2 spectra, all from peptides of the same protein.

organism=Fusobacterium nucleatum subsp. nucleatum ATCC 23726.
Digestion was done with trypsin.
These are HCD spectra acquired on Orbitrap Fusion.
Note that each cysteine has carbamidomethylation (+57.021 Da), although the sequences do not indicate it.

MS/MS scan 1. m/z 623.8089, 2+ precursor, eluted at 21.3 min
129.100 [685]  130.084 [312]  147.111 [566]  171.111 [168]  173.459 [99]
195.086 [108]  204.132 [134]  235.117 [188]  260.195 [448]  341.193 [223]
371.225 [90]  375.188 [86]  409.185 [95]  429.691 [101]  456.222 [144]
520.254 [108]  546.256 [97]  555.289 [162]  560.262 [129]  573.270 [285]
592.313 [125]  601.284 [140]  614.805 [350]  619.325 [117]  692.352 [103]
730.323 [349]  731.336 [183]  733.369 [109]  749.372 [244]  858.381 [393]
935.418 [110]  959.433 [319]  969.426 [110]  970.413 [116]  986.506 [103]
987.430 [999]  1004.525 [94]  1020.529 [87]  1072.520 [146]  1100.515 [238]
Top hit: [+42.0106]-LRCEEQELK (85%)
Peak assignments:
- 130.084: y1-NH3
- 147.111: y1
- 260.195: y2
- 371.225: y3-H2O
- 429.691: b6++
- 546.256: y8++
- 601.284: b4
- 614.805: prec-H2O++
- 730.323: b5
- 858.381: b6
- 935.418: y7
- 959.433: a7
- 969.426: b7-H2O
- 987.430: b7
- 1072.520: a8
- 1100.515: b8

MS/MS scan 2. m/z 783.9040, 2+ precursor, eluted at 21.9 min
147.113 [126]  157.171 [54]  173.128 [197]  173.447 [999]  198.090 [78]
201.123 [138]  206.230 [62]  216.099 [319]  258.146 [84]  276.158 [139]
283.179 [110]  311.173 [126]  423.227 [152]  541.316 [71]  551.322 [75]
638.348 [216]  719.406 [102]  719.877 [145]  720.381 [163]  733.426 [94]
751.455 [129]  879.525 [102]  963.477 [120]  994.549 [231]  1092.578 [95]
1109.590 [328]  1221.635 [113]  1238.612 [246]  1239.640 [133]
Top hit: GASLEN[+0.9840]DKISKFEK (98%)
Peak assignments:
- 147.113: y1
- 173.128: SL-CO internal
- 198.090: b3-H2O
- 201.123: SL internal
- 216.099: b3
- 258.146: y2-H2O
- 276.158: y2
- 311.173: b4-H2O
- 423.227: y3
- 551.322: y4
- 638.348: y5
- 719.877: y12++
- 720.381: y12++ 13C
- 733.426: y6-H2O
- 879.525: y7
- 994.549: y8
- 1092.578: y9-NH3
- 1109.590: y9
- 1238.612: y10

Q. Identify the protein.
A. Fructose-1,6-bisphosphatase (glpX, D5RCD7).

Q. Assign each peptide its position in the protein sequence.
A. GASLENDKISKFEK (250-263), LRCEEQELK (264-272).

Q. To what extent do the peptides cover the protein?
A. The coverage comes to 23 of 346 residues, or 7%.